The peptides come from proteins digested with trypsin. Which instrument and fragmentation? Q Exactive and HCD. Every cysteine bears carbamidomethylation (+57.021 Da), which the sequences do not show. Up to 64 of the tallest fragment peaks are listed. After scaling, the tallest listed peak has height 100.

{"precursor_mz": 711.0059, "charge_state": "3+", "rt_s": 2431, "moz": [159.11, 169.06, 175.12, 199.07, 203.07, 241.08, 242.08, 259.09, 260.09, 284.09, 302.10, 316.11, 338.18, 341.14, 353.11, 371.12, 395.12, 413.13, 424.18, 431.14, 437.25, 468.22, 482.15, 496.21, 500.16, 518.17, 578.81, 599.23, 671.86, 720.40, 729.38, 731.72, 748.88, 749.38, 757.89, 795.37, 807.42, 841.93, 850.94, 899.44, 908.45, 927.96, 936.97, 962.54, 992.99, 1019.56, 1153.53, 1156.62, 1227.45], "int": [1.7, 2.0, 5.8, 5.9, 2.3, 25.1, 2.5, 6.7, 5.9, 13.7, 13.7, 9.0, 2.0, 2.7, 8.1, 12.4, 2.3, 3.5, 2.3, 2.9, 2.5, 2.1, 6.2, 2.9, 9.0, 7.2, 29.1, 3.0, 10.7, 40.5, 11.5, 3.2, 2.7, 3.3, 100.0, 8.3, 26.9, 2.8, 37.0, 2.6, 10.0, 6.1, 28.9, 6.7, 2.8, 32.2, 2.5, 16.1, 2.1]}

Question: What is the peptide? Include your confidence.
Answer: (+42.01)-SEGDSVGDSVHGK(+114.04)PSVVYR (confident, 99%)

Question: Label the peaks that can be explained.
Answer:
| m/z | ion |
|---|---|
| 175.12 | y1 |
| 338.18 | y2 |
| 437.25 | y3 |
| 720.40 | y6 |
| 962.54 | y7 |
| 1019.56 | y8 |
| 1156.62 | y9 |
| 578.81 | y9^2+ |
| 671.86 | y11^2+ |
| 729.38 | y12^2+ |
| 757.89 | y13^2+ |
| 807.42 | y14^2+ |
| 850.94 | y15^2+ |
| 908.45 | y16^2+ |
| 936.97 | y17^2+ |
| 259.09 | b2 |
| 316.11 | b3 |
| 431.14 | b4 |
| 518.17 | b5 |
| 748.88 | y13-H2O^2+ |
| 749.38 | y13-NH3^2+ |
| 841.93 | y15-H2O^2+ |
| 899.44 | y16-H2O^2+ |
| 927.96 | y17-H2O^2+ |
| 241.08 | b2-H2O |
| 413.13 | b4-H2O |
| 500.16 | b5-H2O |
| 599.23 | b6-H2O |
| 203.07 | internal-DS |
| 242.08 | internal-GDS-H2O |
| 260.09 | internal-GDS |
| 284.09 | internal-EGD-H2O |
| 302.10 | internal-EGD |

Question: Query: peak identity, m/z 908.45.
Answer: It is y16^2+ at m/z 908.45: the last 16 residues (DSVGDSVHGKPSVVYR), charge 2+.

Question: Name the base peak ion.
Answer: The peak at m/z 757.89 is assigned to y13^2+, which represents the last 13 residues (GDSVHGKPSVVYR), charge 2+.

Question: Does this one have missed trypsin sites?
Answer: Zero.

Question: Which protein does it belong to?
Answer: Protein RER1 (Rer1, Q9CQU3), residues 2 to 20.